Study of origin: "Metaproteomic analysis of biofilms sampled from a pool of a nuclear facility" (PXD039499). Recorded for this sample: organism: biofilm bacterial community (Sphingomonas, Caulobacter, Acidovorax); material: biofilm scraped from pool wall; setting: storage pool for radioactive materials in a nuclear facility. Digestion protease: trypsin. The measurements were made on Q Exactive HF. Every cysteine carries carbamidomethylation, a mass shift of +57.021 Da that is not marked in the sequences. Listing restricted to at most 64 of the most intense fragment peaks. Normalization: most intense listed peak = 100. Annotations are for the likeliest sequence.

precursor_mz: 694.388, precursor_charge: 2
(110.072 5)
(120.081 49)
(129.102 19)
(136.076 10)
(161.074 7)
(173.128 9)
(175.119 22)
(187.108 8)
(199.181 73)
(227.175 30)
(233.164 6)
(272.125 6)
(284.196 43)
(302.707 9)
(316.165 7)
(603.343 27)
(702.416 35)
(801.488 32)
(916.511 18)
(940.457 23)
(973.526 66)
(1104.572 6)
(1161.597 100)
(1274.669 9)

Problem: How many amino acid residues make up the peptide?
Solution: Residue count: 13.

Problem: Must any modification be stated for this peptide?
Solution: None to report.

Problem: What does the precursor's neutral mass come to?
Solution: It comes to 1386.761 Da, via (m/z − 1.00728) × 2.

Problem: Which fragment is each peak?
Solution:
- y1+ +R, 175.119
- y5+, 603.343
- y6+ +V, 702.416
- y7+ +V, 801.488
- y8+ +D, 916.511
- y9+ +G, 973.526
- y10+ +M, 1104.572
- y11+ +G, 1161.597
- y12+ +L, 1274.669
- b2+ +IL, 227.175
- b3+ +G, 284.196
- a2+, 199.181
- int VS, 187.108
- int GDV, 272.125

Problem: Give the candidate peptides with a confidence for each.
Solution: ILGMGDVVSLVER, probability 90%

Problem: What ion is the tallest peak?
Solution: The ion at m/z 1161.597 is y11+, corresponding to the last 11 residues (GMGDVVSLVER), charge 1+.